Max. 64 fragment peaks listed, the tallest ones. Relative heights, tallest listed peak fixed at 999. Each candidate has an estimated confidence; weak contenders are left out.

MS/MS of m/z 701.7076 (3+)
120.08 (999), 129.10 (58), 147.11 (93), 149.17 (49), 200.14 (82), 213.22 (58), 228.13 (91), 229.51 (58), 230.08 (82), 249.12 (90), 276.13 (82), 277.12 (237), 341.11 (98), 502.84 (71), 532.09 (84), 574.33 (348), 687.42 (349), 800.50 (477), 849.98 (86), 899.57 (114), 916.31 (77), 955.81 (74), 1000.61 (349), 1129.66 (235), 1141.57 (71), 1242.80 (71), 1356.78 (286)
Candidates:
#1 GAFEDNINLETVILANNKK - 95%
Modified residues: none | Chemical formula: C92H151N25O31 | Calculated mass: 2102.1008 Da | Mass error: +0.1 ppm | Explained intensity: 85% | Bond coverage: 10 of 18 | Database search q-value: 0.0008 | Precursor neutral mass: 2102.101 Da
Fragment annotation:
120.08: immonium F
800.50: y7+
1000.61: y9+
687.42: y6+
574.33: y5+
1356.78: y12+
277.12: FE internal
1129.66: y10+
899.57: y8+
147.11: y1+
228.13: NI internal
249.12: FE-CO internal
849.98: y15++
276.13: b3+
230.08: DN internal
200.14: NI-CO internal
129.10: y1-H2O+

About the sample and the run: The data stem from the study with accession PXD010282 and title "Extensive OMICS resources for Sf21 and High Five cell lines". The study covers Spodoptera frugiperda and Trichoplusia ni. Recorded for this sample: strain: High Five; material: cells; extract: tryptic peptides, high pH reversed-phase prefractionated; method: MaxQuant Andromeda peak list, HCD FTMS. Proteins were subjected to digestion with trypsin. Fragments with a clear isotope pattern were recalculated as singly charged ions.